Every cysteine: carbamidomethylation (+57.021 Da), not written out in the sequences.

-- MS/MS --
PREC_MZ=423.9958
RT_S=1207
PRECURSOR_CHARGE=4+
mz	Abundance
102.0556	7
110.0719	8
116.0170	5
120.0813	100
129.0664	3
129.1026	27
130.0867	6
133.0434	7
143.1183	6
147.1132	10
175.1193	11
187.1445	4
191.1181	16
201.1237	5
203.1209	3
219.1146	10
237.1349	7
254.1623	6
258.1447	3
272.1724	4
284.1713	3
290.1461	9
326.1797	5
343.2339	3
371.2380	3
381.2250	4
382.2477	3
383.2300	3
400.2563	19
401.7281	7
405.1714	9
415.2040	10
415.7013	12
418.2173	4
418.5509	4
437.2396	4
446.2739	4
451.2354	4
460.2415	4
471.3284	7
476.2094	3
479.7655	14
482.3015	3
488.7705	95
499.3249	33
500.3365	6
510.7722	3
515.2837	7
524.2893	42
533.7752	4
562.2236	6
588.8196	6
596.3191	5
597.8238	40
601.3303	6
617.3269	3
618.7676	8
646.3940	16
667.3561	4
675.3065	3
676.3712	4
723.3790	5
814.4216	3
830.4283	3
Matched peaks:
* 147.1132 = y1 +K
* 284.1713 = y2 +H
* 381.2250 = y3 +P
* 191.1181 = y3 2+
* 723.3790 = y7
* 488.7705 = y9 2+ +PR
* 326.1797 = y9 3+
* 524.2893 = y10 2+ +A
* 597.8238 = y11 2+ +F
* 343.2339 = b3 +KLT
* 400.2563 = b4 +G
* 499.3249 = b5 +V
* 646.3940 = b6 +F
* 129.1026 = y1-H2O
* 130.0867 = y1-NH3
* 479.7655 = y9-H2O 2+
* 515.2837 = y10-H2O 2+
* 588.8196 = y11-H2O 2+
* 667.3561 = y13-NH3 2+
* 382.2477 = b4-H2O
* 383.2300 = b4-NH3
* 482.3015 = b5-NH3
* 471.3284 = a5
* 219.1146 = int FA
* 254.1623 = int PR
* 258.1447 = int TGV
* 596.3191 = int PRPSTG
* 110.0719 = imm(H)
* 120.0813 = imm(F)
Ranking:
- KLTGVFAPRPSTGPHK (99%)
Modified residues: none
Chemical formula: C77H125N23O20
Mass error: +4.1 ppm
Share of listed intensity explained: 73%
Cleavages seen: 9 of 15
Measured neutral mass: 1691.954 Da

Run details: The biological material was derived from Homo sapiens. Experimental condition: strain: HUVEC; material: endothelial cell lysate immunoprecipitate; treatment: VEGF; time: 60 min; method: nanoLC-MS/MS Q Exactive, label-free DDA. The fragments were produced by HCD.